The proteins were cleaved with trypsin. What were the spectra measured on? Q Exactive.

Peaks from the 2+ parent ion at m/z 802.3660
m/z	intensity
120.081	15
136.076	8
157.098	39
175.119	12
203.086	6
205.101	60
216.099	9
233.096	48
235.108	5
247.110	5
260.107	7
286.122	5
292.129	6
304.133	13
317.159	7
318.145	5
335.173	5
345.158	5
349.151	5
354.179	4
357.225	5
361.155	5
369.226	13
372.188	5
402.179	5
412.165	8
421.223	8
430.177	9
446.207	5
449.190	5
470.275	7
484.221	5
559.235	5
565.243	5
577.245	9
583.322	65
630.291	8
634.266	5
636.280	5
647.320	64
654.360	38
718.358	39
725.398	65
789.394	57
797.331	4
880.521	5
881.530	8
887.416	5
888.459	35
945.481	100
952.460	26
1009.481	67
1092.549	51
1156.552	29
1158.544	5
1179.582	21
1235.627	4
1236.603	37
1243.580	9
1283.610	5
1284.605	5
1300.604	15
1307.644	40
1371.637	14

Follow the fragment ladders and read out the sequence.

Precursor m/z 802.3660 at 2+ works out to 1602.717 Da neutral mass.

y ladder from the C-terminus, baseline water + proton = 19.018:
y1 175.119: +156.101 = R
y3 421.223: +246.104 = a gap consistent with M(+15.99) + V
y5 647.320: +226.097 = a gap consistent with E + P
y6 718.358: +71.038 = A
y7 789.394: +71.036 = A
y8 952.460: +163.066 = Y
y9 1009.481: +57.021 = G
y10 1156.552: +147.071 = F
y11 1243.580: +87.028 = S
y12 1300.604: +57.024 = G
y13 1371.637: +71.033 = A
From the end of the y ladder to the whole peptide (MH+): 232.09 = a gap consistent with M + T

b ladder, starting at 1.007 for a proton, read from the N-terminus:
b2 233.096: +232.089 = a gap consistent with M + T
b3 304.133: +71.037 = A
b4 361.155: +57.022 = G

Result: <232.089>AGSFGYAA<226.097><246.104>R, incomplete where a mass is shown.

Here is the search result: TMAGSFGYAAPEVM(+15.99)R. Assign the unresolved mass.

232.089 = TM (calculated 232.088)
226.097 = PE (calculated 226.095)
246.104 = VM(+15.99) (calculated 246.104)
Calculated mass 1602.717 Da; observed 1602.717 Da.

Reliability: high
Fragment annotation: 120.081 imm(F), 136.076 imm(Y), 175.119 y1, 203.086 MA internal, 205.101 a2, 216.099 AGS internal, 233.096 b2, 235.108 SF internal, 247.110 VM(+15.99) internal, 260.107 MAG internal, 286.122 b3-H2O, 292.129 GSF internal, 304.133 b3, 349.151 GSFG internal, 357.225 y3-CH4SO, 361.155 b4, 421.223 y3, 430.177 b5-H2O, 577.245 b6-H2O, 583.322 y5-CH4SO, 630.291 y5-NH3, 634.266 b7-H2O, 647.320 y5, 654.360 y6-CH4SO, 718.358 y6, 725.398 y7-CH4SO, 789.394 y7, 797.331 b8-H2O, 888.459 y8-CH4SO, 945.481 y9-CH4SO, 952.460 y8, 1009.481 y9, 1092.549 y10-CH4SO, 1156.552 y10, 1179.582 y11-CH4SO, 1236.603 y12-CH4SO, 1243.580 y11, 1300.604 y12, 1307.644 y13-CH4SO, 1371.637 y13